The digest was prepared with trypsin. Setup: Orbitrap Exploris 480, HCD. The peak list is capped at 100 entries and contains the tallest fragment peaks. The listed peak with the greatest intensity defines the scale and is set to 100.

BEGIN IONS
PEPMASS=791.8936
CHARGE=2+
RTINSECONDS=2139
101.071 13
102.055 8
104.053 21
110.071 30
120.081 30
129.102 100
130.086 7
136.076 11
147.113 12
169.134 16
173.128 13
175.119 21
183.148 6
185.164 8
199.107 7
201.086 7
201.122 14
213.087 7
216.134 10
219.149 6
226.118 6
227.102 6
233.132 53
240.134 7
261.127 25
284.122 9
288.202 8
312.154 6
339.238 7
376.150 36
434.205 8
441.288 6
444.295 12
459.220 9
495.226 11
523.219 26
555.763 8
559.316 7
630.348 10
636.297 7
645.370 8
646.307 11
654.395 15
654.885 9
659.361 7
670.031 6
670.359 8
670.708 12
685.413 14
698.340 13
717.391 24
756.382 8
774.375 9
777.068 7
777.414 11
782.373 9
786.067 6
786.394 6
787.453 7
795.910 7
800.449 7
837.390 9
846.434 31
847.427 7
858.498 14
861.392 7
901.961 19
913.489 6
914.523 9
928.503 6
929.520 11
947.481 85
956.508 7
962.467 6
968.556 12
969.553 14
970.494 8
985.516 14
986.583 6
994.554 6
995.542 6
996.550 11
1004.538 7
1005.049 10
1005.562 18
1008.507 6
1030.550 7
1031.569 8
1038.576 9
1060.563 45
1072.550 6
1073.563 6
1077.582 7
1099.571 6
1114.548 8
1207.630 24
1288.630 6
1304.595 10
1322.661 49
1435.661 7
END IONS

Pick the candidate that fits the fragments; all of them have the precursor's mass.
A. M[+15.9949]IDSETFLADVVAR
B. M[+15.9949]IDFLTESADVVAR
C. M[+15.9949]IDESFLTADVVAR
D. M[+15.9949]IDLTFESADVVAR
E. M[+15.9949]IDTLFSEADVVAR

B fits best. Matched b and y fragment ions: 8 for A, 14 for B, 8 for C, 10 for D and 9 for E.

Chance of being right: 0.99
Annotated peaks: 947.481 [y9] | 233.132 [a2] | 1322.661 [y12] | 1060.563 [y10] | 376.150 [b3] | 846.434 [y8] | 120.081 [imm F] | 523.219 [b4] | 261.127 [b2] | 1207.630 [y11] | 717.391 [y7] | 175.119 [y1] | 104.053 [imm M] | 444.295 [y4] | 495.226 [a4] | 630.348 [y6] | 102.055 [imm E] | 559.316 [y5] | 636.297 [b5] | 312.154 [b3-CH4SO]